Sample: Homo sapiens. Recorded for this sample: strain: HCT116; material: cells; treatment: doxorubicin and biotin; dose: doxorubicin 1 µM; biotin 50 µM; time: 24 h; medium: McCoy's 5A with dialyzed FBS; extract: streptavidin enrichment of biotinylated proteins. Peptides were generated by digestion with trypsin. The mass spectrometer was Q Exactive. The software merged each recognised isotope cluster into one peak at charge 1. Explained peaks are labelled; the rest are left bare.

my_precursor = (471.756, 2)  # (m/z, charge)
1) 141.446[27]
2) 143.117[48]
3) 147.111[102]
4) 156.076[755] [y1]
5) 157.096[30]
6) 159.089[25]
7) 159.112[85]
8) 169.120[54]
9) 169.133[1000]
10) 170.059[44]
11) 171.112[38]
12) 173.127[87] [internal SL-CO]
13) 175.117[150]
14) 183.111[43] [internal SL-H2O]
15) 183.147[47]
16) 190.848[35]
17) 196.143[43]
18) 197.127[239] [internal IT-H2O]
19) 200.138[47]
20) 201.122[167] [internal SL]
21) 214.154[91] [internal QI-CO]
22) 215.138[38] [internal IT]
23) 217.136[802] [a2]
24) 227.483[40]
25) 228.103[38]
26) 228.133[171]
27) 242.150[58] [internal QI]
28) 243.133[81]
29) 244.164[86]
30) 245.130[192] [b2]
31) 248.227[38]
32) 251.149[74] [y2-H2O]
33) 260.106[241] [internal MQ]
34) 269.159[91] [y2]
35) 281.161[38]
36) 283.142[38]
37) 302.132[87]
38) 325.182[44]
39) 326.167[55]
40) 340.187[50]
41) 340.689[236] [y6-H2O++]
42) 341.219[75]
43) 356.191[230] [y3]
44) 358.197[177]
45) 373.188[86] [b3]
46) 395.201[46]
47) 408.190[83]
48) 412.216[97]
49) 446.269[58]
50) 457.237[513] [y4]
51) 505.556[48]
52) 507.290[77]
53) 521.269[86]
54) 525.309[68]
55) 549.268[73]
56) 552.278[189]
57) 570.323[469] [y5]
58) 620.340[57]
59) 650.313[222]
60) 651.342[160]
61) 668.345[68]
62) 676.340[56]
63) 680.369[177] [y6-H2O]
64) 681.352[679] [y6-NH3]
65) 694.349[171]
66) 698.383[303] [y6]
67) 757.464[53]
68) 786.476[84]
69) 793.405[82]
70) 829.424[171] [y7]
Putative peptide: LMQITSLH
How sure: 0.99
Modified residues: none; Explained intensity: 56%; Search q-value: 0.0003; Organism: Homo sapiens; Specificity: one end was not made by the enzyme